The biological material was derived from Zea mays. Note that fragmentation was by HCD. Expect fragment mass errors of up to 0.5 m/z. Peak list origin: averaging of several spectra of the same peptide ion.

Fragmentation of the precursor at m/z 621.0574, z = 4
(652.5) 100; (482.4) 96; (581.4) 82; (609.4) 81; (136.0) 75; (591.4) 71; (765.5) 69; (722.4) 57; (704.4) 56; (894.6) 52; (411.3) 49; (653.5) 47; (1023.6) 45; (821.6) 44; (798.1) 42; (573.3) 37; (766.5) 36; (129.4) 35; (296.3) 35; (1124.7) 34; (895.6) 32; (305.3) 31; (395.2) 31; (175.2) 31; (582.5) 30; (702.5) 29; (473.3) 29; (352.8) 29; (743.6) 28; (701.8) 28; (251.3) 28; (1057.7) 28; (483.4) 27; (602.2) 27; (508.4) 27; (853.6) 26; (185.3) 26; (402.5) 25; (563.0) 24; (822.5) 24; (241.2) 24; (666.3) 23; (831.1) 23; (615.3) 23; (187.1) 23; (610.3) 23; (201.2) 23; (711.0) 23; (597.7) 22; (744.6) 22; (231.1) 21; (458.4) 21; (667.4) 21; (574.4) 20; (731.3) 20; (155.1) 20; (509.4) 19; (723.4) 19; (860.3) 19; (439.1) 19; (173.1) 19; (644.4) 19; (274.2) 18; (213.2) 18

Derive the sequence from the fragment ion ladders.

The precursor ion at m/z 621.0574 carries charge 4+, so its neutral mass is 2480.200 Da.

Series: y; read from: C-terminus; start: water plus a proton (19.018):
y1 175.2: +156.2 = R
y2 274.2: +99.0 = V
y3 411.3: +137.1 = H
y4 482.4: +71.1 = A
y5 581.4: +99.0 = V
y6 652.5: +71.1 = A
y7 765.5: +113.0 = L/I
y8 894.6: +129.1 = E
y9 1023.6: +129.0 = E
y10 1124.7: +101.1 = T
Taking the last y ion from MH+ leaves 1356.5 = an unread stretch

b ions read from the N-terminal end; the starting point is a proton (1.007):
b? 395.2: +394.2 = an unread stretch
b? 508.4: +113.2 = L/I
b? 609.4: +101.0 = T
b? 722.4: +113.0 = L/I
b? 821.6: +99.2 = V

Joining the ladders at b 821.6 and y 1124.7: 535.9 = an unread stretch

Putting the steps together: <gap 394.2>LTLV<gap 535.9>TEELAVAHVR. This is not a full sequence. Read L as L or I.

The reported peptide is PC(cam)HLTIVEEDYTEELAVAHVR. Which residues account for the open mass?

Gap 394.2 -> PC(cam)H (394.142)
Gap 535.9 -> EEDY (536.175)
Its calculated mass is 2480.201 Da, and the precursor gives 2480.200.

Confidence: secure, 99%
Assignments: {"136.0": "imm Y", "175.2": "y1", "274.2": "y2", "305.3": "b5 2+", "395.2": "b3", "411.3": "y3", "482.4": "y4", "483.4": "y4 isotope", "508.4": "b4", "563.0": "y10 2+", "581.4": "y5", "582.5": "y5 isotope", "591.4": "b5-H2O", "597.7": "b10 2+", "609.4": "b5", "610.3": "b5 isotope", "644.4": "y11 2+", "652.5": "y6", "653.5": "y6 isotope", "701.8": "y12 2+", "704.4": "b6-H2O", "722.4": "b6", "723.4": "b6 isotope", "765.5": "y7", "821.6": "b7", "822.5": "b7 isotope", "831.1": "y14 2+", "894.6": "y8", "895.6": "y8 isotope", "1023.6": "y9", "1124.7": "y10"}